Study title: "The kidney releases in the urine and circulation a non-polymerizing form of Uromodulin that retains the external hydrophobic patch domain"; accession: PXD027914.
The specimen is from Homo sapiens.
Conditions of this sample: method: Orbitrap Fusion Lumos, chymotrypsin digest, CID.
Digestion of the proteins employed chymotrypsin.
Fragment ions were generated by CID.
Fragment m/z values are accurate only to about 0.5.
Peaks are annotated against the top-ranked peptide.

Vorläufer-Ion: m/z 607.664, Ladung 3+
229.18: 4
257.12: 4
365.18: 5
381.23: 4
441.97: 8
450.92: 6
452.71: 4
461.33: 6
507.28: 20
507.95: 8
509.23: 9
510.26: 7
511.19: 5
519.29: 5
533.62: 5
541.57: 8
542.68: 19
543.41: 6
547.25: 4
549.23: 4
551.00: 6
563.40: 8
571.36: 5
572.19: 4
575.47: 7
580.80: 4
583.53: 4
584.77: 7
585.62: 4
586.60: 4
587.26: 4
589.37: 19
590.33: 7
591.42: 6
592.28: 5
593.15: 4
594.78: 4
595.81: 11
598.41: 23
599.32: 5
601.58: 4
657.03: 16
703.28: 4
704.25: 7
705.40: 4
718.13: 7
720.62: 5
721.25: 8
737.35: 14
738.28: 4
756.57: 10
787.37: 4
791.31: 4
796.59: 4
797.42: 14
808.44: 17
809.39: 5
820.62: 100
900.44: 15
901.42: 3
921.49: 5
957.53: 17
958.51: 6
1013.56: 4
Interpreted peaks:
- y3, 381.23
- b8-H2O^2+, 441.97
- y8^2+, 461.33
- b9^2+, 507.28
- y4, 509.23
- b10^2+, 542.68
- b11-H2O^2+, 598.41
- b12^2+, 657.03
- y6, 737.35
- y6 M+1, 738.28
- b14^2+, 756.57
- b7, 787.37
- y7, 808.44
- y7 M+1, 809.39
- b15^2+, 820.62
- b8, 900.44
- b8 M+1, 901.42
- y8, 921.49
- b9, 1013.56
Sequence: RSLDLDSIIAEVKAQY 0.99
Elemental formula: C80H133N21O27 | Theoretical neutral mass: 1819.9680 Da | Explained intensity: 51% | From protein: Keratin, type II cytoskeletal 1 (KRT1, P04264) | Protein positions: 343-358 | Measured neutral mass: 1819.970 Da | Termini: one end was not made by the enzyme